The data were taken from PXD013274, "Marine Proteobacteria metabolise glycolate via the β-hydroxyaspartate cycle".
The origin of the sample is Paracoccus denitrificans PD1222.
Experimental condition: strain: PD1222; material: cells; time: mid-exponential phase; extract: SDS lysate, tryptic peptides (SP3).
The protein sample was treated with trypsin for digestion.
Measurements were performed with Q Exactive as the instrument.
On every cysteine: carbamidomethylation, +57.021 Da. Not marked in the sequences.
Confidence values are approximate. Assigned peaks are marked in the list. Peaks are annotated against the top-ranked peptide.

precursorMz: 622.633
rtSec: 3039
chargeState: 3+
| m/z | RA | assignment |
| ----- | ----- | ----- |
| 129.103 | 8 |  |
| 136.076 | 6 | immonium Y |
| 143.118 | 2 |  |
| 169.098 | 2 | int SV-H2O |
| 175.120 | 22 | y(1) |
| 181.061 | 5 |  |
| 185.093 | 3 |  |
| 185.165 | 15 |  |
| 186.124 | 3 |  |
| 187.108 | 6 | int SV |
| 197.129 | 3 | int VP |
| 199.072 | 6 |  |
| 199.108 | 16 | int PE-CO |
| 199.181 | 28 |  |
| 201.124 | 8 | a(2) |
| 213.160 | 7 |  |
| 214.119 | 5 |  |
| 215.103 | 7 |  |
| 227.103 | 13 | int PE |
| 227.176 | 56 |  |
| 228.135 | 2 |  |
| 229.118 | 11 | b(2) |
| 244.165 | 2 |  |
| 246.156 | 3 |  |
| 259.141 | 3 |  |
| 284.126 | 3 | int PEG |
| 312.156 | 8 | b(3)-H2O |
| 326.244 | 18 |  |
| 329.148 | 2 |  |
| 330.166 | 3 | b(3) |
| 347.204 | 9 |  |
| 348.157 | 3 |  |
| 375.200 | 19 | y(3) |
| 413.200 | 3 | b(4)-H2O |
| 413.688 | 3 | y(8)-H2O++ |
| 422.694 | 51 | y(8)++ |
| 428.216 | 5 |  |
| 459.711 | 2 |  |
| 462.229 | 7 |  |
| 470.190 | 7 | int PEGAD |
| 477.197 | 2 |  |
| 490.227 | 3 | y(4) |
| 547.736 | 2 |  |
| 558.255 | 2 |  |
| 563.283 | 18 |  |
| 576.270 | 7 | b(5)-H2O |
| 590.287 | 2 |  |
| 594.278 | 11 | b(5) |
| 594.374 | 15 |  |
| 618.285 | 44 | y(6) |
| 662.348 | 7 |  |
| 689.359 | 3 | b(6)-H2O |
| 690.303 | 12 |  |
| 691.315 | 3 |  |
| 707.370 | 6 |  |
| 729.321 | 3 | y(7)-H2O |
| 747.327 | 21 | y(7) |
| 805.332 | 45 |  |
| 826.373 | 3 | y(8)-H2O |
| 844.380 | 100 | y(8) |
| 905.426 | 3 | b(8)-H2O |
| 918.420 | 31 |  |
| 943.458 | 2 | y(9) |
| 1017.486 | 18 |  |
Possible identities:
  VETTYIESVPEGADAER: near certain
PTMs: none | Chemical formula: C79H124N20O32 | Monoisotopic mass: 1864.8691 Da | Intensity explained: 51% | Cleavages seen: 10 of 16 | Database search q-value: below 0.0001 | Protein's organism: Paracoccus denitrificans | Precursor neutral mass: 1864.877 Da | Order not fixed by the main ion series: V1-E2, T4-Y5, I6-S8, G12-A13, A15-E16
Further peaks fit a co-eluting peptide: LLVIDGEEEAR (2+, m/z 622.33): b(2) = 227.176, y(2) = 246.156, b(3) = 326.244, y(6) = 690.303, y(7) = 805.332, y(8) = 918.420, y(9) = 1017.486